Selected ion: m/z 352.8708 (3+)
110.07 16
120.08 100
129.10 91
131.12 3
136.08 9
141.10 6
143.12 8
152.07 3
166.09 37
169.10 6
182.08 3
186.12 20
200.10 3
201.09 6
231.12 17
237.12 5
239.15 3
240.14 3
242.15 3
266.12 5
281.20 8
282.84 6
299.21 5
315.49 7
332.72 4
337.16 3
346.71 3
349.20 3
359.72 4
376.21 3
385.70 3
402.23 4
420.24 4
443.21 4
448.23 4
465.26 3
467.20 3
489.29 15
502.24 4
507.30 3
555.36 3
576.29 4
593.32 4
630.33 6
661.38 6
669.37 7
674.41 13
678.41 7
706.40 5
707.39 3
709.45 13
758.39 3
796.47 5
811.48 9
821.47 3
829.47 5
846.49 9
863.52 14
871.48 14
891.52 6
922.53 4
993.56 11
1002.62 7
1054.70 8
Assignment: GKLQKHQAF
Probability correct: 0.99
Modifications: none; Chemical formula: C48H77N15O12; Mass error: +2.8 ppm; Explained intensity: 48%; Bonds covered: 7 of 8; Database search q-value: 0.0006; Observed mass: 1055.591 Da
Peaks accounted for: imm. F = 120.08 | y1 = 166.09 | b2 = 186.12 | imm. H = 110.07 | a8 = 863.52 | y7 = 871.48 | b6-H2O = 674.41 | b3-H2O = 281.20 | b3-H2O++ = 141.10 | b8 = 891.52 | b2-NH3 = 169.10 | y5 = 630.33 | internal-HQ = 266.12 | b3 = 299.21 | y2 = 237.12 | b7-NH3++ = 402.23 | y4 = 502.24 | internal-LQ = 242.15 | b6++ = 346.71 | internal-KHQA = 465.26 | b5 = 555.36 | internal-LQKH = 507.30 | internal-HQA = 337.16 | y6 = 758.39 | internal-QA = 200.10

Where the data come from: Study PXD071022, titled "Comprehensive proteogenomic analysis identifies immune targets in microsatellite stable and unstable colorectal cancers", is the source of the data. Sample species: Homo sapiens. These are peptides measured without any protease digest. Measured on Orbitrap Ascend.